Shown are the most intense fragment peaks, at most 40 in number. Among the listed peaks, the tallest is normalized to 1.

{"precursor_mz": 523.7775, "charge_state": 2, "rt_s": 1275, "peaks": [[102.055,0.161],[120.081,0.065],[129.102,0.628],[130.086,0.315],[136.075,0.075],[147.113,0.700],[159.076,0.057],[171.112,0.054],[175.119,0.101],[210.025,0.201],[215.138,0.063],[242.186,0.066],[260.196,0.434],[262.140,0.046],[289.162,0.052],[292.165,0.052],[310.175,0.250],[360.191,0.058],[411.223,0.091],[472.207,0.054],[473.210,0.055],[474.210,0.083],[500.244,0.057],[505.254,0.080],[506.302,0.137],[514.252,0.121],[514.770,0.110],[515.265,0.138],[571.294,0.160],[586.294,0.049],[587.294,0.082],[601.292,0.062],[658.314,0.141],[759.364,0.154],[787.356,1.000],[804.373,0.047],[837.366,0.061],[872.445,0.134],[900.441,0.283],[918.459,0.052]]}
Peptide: RDEVTGELK
How sure: 0.99
Modifications: none
Mass error: +0.1 ppm
Bonds covered: 5 of 8
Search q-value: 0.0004
Observed mass: 1045.540 Da
Stretches of unproven order: R1-V4
Assignments: 102.055: E immonium | 129.102: y_1-H2O | 130.086: y_1-NH3 | 147.113: y_1 | 159.076: internal TG | 242.186: y_2-H2O | 260.196: y_2 | 500.244: b_4 | 514.770: precursor-H2O++ | 515.265: precursor-NH3++ | 601.292: b_5 | 658.314: b_6 | 759.364: a_7 | 787.356: b_7 | 872.445: a_8 | 900.441: b_8

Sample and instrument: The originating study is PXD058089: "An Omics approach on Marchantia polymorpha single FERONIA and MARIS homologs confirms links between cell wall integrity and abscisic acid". The specimen is from Marchantia polymorpha. Experimental condition: run type: fraction series; material: thallus with rhizoids; pooled conditions: Tak-1, Tak-2, Mpfer-1, Mpmri-1; extract: strong cation exchange fractionation; fraction: SCX fraction 7. Enzymatic digestion was performed using trypsin. Setup: Q Exactive Plus, HCD.